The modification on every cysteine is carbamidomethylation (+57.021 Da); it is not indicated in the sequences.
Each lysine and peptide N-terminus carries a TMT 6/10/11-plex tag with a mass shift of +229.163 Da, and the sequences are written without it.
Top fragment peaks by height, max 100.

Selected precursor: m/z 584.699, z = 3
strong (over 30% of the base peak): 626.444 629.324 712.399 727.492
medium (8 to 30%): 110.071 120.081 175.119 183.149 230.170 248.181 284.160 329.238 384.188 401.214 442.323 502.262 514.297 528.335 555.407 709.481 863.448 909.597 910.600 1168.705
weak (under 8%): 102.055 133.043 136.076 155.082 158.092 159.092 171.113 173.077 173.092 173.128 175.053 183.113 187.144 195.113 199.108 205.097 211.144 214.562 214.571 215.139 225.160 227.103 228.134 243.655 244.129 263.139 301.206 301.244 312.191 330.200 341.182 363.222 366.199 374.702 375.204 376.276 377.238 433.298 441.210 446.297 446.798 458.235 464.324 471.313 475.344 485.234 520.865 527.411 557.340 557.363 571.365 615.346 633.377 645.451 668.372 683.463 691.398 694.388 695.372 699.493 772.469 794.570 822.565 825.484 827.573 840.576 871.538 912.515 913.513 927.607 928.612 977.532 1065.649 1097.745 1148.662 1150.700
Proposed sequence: VLLATLSIPITPER
Probability: 0.99
Lower-ranked matches: none
Molecular formula: C78[13C]4H143N18[15N]O22
Matched intensity: 57%
Backbone bonds with an ion: 12 of 13
Protein's organism: Homo sapiens
Assigned peaks: 102.055 imm. E, 155.082 int AT-H2O, 158.092 y1-NH3, 171.113 int TP-CO, 173.092 int AT, 175.119 y1, 183.149 int IP-CO, 187.144 int TL-CO, 199.108 int TP, 211.144 int IP, 215.139 int TL, 227.103 int PE, 230.170 cleaved tag, 301.244 a1, 312.191 int PIT, 329.238 b1, 384.188 y3-NH3, 401.214 y3, 442.323 b2, 485.234 y4-NH3, 502.262 y4, 527.411 a3, 555.407 b3, 615.346 y5, 626.444 b4, 694.388 y6-H2O, 695.372 y6-NH3, 699.493 a5, 709.481 b5-H2O, 712.399 y6, 727.492 b5, 822.565 b6-H2O, 825.484 y7, 840.576 b6, 909.597 b7-H2O, 912.515 y8, 927.607 b7

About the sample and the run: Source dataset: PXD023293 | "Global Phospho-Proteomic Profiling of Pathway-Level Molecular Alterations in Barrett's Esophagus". Sample from Homo sapiens. The sample: material: esophageal biopsy; multiplexed: Barrett's esophagus, paired adjacent normal and non-Barrett's control biopsies. Proteolysis: trypsin. Data acquired on Q Exactive HF-X. Fragments with a clear isotope pattern were recalculated as singly charged ions.